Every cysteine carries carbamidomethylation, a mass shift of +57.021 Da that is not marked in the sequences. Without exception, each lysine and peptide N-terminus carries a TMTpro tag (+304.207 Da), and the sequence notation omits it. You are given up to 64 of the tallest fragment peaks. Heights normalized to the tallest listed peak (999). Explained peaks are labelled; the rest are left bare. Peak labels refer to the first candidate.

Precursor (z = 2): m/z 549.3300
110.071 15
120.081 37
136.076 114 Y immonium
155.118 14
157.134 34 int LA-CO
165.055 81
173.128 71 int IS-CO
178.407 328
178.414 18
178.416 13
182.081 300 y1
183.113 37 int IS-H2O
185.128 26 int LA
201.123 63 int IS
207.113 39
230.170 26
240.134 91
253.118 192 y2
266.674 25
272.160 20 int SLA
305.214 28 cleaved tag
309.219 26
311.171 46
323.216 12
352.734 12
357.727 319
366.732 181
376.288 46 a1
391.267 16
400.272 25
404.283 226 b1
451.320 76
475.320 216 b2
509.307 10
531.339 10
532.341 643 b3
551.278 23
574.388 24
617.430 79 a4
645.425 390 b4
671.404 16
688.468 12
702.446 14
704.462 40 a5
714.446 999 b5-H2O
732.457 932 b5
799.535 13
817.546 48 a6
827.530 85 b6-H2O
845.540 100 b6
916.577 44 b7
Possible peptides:
- VAGISLAY [firm]
PTMs: only the fixed ones
Calculated monoisotopic mass: 1096.6453 Da
Precursor error: +0.1 ppm
Organism: Homo sapiens
Precursor neutral mass: 1096.645 Da
Cleavage: one end was not made by the enzyme

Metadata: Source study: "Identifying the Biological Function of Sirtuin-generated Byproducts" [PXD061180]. Origin (species): Homo sapiens. Sample conditions: strain: HCT116; material: cell lysate; extract: soluble fraction after 48-58 °C heat gradient; multiplexed treatments: water control, O-acetyl-ADP-ribose, ADP-ribose, nicotinamide, NAD, AMP (1 mM each). The proteins had been digested by trypsin. The spectra come from Orbitrap Fusion Lumos, and fragmentation was by HCD.